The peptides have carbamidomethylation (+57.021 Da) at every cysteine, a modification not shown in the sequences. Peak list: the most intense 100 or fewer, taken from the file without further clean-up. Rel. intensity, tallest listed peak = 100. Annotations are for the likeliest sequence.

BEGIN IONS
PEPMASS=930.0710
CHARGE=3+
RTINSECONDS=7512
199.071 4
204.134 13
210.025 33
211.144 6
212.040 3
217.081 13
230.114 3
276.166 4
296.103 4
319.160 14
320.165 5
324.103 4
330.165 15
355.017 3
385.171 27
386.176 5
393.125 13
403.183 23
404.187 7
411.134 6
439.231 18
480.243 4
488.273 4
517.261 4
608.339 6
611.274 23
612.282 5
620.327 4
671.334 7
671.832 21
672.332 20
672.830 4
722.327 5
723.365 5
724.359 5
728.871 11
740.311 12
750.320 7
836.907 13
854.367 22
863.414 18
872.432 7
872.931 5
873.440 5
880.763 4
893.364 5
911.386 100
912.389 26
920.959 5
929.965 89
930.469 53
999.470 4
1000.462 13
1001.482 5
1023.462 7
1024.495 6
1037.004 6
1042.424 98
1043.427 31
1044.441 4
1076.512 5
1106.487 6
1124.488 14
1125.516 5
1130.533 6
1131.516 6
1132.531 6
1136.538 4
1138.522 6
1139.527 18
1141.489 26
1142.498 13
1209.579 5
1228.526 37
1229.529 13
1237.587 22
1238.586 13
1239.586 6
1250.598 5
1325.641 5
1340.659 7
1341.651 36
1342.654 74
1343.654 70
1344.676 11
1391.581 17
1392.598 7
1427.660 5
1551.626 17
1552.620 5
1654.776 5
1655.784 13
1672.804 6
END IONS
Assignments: 276.166 = y2, 439.231 = y3, 611.274 = y5, 740.311 = y6, 854.367 = y7, 911.386 = y8, 1042.424 = y9, 1141.489 = y10, 1228.526 = y11, 1391.581 = y12, 1551.626 = y13, 750.320 = b6, 863.414 = b7, 1023.462 = b8, 1124.488 = b9, 1237.587 = b10, 893.364 = y8-H2O, 211.144 = b2-NH3, 1106.487 = b9-H2O, 1209.579 = a10, 324.103 = internal-CY, 393.125 = internal-CYS-H2O, 411.134 = internal-CYS, 612.282 = y5 13C, 912.389 = y8 13C, 1043.427 = y9 13C, 1142.498 = y10 13C, 1229.529 = y11 13C, 1238.586 = b10 13C, 1239.586 = b10 13C2, 1552.620 = y13 13C
Best candidate: VKEDYDLCTICYSVMGNEGDYTR (99%)
Theoretical neutral mass: 2787.1826 Da; Neutral mass: 2787.191 Da

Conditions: The sample material stems from Arabidopsis thaliana. Conditions of this sample: strain: Col-0; material: flower buds. Digestion protease: trypsin. Mass spectrometer: Q Exactive.